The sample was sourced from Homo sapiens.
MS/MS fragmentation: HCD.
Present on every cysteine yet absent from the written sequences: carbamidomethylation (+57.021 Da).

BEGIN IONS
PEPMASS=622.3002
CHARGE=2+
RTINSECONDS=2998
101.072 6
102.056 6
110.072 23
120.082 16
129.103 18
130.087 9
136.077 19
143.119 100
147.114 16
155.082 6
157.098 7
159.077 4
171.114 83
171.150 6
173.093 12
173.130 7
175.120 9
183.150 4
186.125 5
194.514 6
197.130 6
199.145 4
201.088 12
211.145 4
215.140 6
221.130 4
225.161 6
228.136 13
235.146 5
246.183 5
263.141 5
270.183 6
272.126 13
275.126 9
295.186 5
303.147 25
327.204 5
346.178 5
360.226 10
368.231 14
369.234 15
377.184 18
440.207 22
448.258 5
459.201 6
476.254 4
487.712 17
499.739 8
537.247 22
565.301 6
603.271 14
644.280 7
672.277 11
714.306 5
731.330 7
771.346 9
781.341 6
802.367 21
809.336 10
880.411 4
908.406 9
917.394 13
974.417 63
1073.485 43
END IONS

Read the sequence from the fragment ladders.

Precursor (2+) at m/z 622.3002: neutral mass 1242.586 Da.

y series, read from the C-terminus, beginning at water plus a proton (19.018):
y2 303.147: +284.129 = a gap that could be F + H
y3 440.207: +137.060 = H
y4 603.271: +163.064 = Y
y5 731.330: +128.059 = Q
y6 802.367: +71.037 = A
y7 917.394: +115.027 = D
y8 974.417: +57.023 = G
y9 1073.485: +99.068 = V
From the last y ion up to MH+: 170.11 = a gap that could be A + V, or G + L/I

Here is the b series, read from the N-terminus and starting from a proton (1.007):
b2 171.114: +170.107 = a gap that could be A + V, or G + L/I
b3 270.183: +99.069 = V
b4 327.204: +57.021 = G

These singly charged ions give only part of the sequence: [gap 170.107]VGDAQYH[gap 284.129].

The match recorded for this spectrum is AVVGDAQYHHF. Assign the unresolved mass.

170.107 = AV (calculated 170.106)
284.129 = HF (calculated 284.127)
Whole peptide: calculated 1242.578 Da, measured 1242.586.

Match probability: 0.99
Identified fragments: imm. Q (101.07); imm. H (110.07); imm. F (120.08); VG-CO internal (129.10); imm. Y (136.08); a2 (143.12); VG internal (157.10); b2 (171.11); VV-CO internal (171.15); VV internal (199.15); b3 (270.18); VGD internal (272.13); HH internal (275.13); y2 (303.15); b4 (327.20); y3 (440.21); y7 2+ (459.20); y8 2+ (487.71); y9 2+ (537.25); y4 (603.27); y5-NH3 (714.31); y5 (731.33); y6 (802.37); y7 (917.39); y8 (974.42); y9 (1073.49)